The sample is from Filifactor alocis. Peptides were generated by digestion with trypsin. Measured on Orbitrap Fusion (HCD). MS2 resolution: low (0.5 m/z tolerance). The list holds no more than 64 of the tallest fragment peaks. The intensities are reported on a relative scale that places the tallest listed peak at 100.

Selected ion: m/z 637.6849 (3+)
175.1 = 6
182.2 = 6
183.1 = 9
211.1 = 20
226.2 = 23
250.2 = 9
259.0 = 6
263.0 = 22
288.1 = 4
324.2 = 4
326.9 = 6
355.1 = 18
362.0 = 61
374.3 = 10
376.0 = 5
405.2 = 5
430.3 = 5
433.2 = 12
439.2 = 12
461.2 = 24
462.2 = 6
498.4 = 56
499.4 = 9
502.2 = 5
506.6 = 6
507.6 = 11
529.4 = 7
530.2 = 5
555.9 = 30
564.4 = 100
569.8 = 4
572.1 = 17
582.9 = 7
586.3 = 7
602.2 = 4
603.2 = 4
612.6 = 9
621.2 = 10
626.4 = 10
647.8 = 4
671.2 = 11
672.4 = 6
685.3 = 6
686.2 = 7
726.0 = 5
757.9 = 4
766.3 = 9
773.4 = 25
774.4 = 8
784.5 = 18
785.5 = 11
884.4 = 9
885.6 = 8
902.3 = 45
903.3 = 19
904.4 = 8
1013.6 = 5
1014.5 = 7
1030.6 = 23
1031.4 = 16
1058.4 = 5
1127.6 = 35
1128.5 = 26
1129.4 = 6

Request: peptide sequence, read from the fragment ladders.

Charge 3+ and m/z 637.6849 put the neutral mass of the precursor at 1910.033 Da.

y series, read from the C-terminus, starting from water plus a proton (19.018):
y1 175.1: +156.1 = R
y2 288.1: +113.0 = L/I
y4 498.4: +210.3 = a gap consistent with L/I + P
y5 626.4: +128.0 = K/Q
y6 773.4: +147.0 = F
y7 902.3: +128.9 = E
y8 1030.6: +128.3 = K/Q
y9 1127.6: +97.0 = P
From: last y ion; to: whole peptide (MH+); difference: 783.4 = a gap, not read here

The b ions, taken from the N-terminus, build up from a proton (1.007):
b2 263.0: +262.0 = a gap consistent with D + F, or D + M(+15.99), or M + M, or V + Y
b3 362.0: +99.0 = V
b4 461.2: +99.2 = V
b6 671.2: +210.0 = a gap consistent with L/I + P
b7 784.5: +113.3 = L/I

Result: [262.0 Da]VV[210.0 Da]LP(K/Q)EF(K/Q)[210.3 Da]LR, incomplete where a mass is shown. Each L may be isoleucine.

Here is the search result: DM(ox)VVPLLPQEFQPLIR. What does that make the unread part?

DM(ox) weighs 262.062, for the gap of 262.0.
PL weighs 210.137, for the gap of 210.0.
PL weighs 210.137, for the gap of 210.3.
The peptide's calculated mass is 1910.034 Da.

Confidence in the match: confident
Peak assignments: 175.1 -> y1, 263.0 -> b2, 288.1 -> y2, 362.0 -> b3, 433.2 -> a4, 461.2 -> b4, 462.2 -> b4 isotope, 498.4 -> y4, 499.4 -> y4 isotope, 530.2 -> a5, 564.4 -> y9 2+, 569.8 -> b10 2+, 621.2 -> y10 2+, 626.4 -> y5, 671.2 -> b6, 672.4 -> b6 isotope, 726.0 -> y12 2+, 766.3 -> b7-H2O or y13-H2O 2+, 773.4 -> y6, 774.4 -> y6 isotope, 784.5 -> b7, 785.5 -> b7 isotope, 884.4 -> y7-H2O, 902.3 -> y7, 903.3 -> y7 isotope, 1030.6 -> y8, 1031.4 -> y8 isotope, 1127.6 -> y9, 1128.5 -> y9 isotope